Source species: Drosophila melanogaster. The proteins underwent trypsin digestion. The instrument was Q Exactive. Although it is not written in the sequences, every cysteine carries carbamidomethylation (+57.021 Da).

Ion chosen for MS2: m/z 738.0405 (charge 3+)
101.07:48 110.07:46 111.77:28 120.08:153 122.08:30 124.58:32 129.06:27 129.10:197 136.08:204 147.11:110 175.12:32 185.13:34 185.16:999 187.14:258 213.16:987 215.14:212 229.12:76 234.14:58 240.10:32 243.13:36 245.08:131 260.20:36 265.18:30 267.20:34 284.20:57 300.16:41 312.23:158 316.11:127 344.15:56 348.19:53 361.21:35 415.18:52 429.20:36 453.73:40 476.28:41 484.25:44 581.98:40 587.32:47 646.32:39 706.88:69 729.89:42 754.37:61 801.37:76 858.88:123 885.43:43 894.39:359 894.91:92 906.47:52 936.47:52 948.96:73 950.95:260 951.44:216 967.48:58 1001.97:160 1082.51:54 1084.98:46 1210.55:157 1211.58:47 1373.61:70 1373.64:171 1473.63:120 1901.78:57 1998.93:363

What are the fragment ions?
a2 185.16 | b2 213.16 | y15^2 894.39 | y16^2 950.95 | immonium Y 136.08 | y1-H2O 129.10 | y11 1373.64 | b3 312.23 | y10 1210.55 | internal-DE 245.08 | internal-ADE 316.11 | y14^2 858.88 | y1 147.11 | internal-EV 229.12 | y13^2 801.37 | y6 754.37 | y8 967.48 | y2 234.14 | internal-VLA 284.20 | y9 1082.51 | y3 348.19 | internal-ADEV 415.18 | immonium Q 101.07 | y8^2 484.25 | internal-LAD 300.16 | y4 476.28 | internal-LADE 429.20 | internal-LA 185.13

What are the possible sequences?
VLVLADEVYQDNVYDKNSK
Assignment confidence: firm
Alternatives: none close

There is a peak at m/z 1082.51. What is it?
You are looking at y9 at m/z 1082.51, which corresponds to the last 9 residues (DNVYDKNSK), charge 1+.

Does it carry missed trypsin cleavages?
1 skipped, after K16.

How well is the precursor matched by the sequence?
Theoretical m/z 738.0426; mass error -2.8 ppm.